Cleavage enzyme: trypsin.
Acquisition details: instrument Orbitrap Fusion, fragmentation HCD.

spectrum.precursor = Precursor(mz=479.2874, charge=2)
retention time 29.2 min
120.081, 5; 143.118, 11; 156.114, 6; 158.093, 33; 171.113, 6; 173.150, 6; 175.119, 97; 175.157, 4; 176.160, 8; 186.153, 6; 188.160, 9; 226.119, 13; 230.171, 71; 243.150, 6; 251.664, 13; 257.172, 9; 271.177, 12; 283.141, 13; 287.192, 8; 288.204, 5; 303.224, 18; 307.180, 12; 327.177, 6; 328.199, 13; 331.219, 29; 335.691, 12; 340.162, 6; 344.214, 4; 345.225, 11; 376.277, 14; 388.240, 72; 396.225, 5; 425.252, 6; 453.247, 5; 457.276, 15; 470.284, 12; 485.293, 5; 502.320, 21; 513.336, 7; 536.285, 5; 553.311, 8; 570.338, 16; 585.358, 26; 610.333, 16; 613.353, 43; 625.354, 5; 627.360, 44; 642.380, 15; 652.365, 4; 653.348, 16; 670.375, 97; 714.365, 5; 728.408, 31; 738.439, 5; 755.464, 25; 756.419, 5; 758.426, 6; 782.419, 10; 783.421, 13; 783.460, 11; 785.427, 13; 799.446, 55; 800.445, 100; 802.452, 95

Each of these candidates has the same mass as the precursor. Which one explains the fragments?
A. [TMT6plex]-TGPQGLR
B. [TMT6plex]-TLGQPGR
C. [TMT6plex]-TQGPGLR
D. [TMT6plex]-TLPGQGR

A, [TMT6plex]-TGPQGLR. Compare the matched b and y ions: 11 for A, 4 for B, 8 for C and 4 for D.

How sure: firm
Explained peaks:
  143.118 GL-CO internal
  158.093 y1-NH3
  171.113 GL internal
  175.119 y1
  226.119 PQ internal
  230.171 cleaved tag
  271.177 y2-NH3
  283.141 GPQ internal
  288.204 y2
  303.224 a1
  328.199 y3-NH3
  331.219 b1
  340.162 GPQG internal
  345.225 y3
  388.240 b2
  396.225 PQGL internal
  470.284 prec-H2O++
  485.293 b3
  553.311 y5-NH3
  570.338 y5
  585.358 a4
  610.333 y6-NH3
  613.353 b4
  627.360 y6
  642.380 a5
  652.365 b5-H2O
  653.348 b5-NH3
  670.375 b5
  755.464 a6
  783.460 b6